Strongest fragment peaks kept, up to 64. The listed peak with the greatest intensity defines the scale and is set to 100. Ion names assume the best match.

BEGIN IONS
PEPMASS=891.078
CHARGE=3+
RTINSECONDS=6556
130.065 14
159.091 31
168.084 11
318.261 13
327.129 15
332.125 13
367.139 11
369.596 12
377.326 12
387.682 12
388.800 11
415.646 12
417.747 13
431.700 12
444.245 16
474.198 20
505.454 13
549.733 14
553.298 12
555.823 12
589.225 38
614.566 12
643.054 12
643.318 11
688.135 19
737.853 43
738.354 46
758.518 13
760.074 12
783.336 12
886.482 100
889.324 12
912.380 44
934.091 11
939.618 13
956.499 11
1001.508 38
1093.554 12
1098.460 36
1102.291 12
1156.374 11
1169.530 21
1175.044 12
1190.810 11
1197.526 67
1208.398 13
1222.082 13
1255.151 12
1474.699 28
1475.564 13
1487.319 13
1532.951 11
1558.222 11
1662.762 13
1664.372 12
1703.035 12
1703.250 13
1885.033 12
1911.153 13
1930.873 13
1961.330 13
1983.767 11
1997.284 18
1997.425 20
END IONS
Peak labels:
159.091 → immonium W
327.129 → int. PDN
474.198 → int. PDNF
549.733 → b9++
589.225 → int. PDNFD
737.853 → y13++
738.354 → y13++ iso1
783.336 → b7+
886.482 → y8+
912.380 → b8+
1001.508 → y9+
1098.460 → b9+
1169.530 → a10+
1197.526 → b10+
1474.699 → y13+
Ranked matches:
1. DRPNANDEWVPDNFDPAAVELMR (0.90)
Theoretical neutral mass: 2670.2133 Da | Explained intensity: 47% | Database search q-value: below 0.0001 | Protein match: Glycerol-3-phosphate acyltransferase, chloroplastic (CHLRE_02g143000v5, A0A2K3E3Z9) | Location: 278-300 | Order not fixed by the main ion series: D1-D7, P11-F14, P16-R23

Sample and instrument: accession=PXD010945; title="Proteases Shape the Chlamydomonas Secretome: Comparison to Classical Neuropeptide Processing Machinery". Sampled organism(s): Chlamydomonas reinhardtii. Protease used: trypsin. Mass spectrometer used: Orbitrap Fusion.